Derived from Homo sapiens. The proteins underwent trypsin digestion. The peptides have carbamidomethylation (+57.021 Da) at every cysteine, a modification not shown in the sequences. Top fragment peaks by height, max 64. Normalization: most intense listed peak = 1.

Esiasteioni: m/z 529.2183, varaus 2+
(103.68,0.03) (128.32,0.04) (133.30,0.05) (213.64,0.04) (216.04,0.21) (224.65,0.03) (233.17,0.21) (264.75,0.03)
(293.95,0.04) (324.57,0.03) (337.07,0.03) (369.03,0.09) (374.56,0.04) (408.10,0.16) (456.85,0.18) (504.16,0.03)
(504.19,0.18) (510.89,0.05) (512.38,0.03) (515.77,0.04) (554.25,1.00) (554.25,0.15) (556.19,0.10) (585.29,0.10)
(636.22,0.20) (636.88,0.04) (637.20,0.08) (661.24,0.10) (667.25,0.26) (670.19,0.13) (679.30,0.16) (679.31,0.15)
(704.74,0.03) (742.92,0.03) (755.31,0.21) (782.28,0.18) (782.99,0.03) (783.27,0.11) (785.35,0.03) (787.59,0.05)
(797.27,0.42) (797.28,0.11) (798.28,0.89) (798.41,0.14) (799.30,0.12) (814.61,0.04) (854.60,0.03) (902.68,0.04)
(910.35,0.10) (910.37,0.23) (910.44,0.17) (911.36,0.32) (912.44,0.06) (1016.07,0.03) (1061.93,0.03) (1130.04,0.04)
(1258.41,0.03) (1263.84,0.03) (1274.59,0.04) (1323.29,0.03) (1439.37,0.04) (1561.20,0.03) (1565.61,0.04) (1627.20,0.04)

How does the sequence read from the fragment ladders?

The precursor has m/z 529.2183 and charge 2+, which gives a neutral mass of 1056.422 Da.

Beginning at water plus a proton (19.018), read the y ions from the C-terminus:
y ion 554.25: +535.23 = residues left unassigned
y ion 797.28: +243.03 = Y(+79.97)
y ion 910.35: +113.07 = L/I
End of the y ladder to MH+: 147.08 = F

The b-ion series, read from the N-terminus, with a start of 1.007 (one proton):
b ion 504.19: +503.18 = residues left unassigned
b ion 667.25: +163.06 = Y
b ion 782.28: +115.03 = D
From: last b ion; to: whole peptide (MH+ - H2O); difference: 257.14 = possibly E + K, or R + T (order not shown)

So far the sequence reads FLY[+79.9663]YD{257.14}, with masses in place of the unread parts. Read L as L or I.

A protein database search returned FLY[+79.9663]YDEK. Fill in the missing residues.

Gap 257.14 -> EK (257.138)
Its calculated mass is 1056.421 Da, and the precursor gives 1056.422.

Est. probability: 98%
Fragment matches: 554.25 (y4), 797.28 (y5), 910.35 (y6), 504.19 (b3), 667.25 (b4), 782.28 (b5), 233.17 (a2)